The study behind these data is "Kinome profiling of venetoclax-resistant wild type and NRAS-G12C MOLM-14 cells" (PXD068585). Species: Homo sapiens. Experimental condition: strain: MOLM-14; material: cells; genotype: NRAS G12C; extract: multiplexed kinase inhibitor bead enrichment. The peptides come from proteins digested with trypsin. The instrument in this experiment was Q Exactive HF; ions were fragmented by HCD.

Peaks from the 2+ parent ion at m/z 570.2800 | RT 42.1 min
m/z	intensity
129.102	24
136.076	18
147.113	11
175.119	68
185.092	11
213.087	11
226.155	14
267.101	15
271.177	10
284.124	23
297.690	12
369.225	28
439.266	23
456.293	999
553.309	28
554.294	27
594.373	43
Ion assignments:
  175.12 y1 +R
  369.23 y3 +PP
  594.37 y5 +PK
  297.69 y5++
Potential peptides:
1) (+42.01)-MEQDPKPPR (0.90)
Formula: C48H78N14O16S
Monoisotopic mass: 1138.5441 Da
Mass error: +1.2 ppm
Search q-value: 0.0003
Organism: Homo sapiens
Order not fixed by the main ion series: M1-D4, P5-K6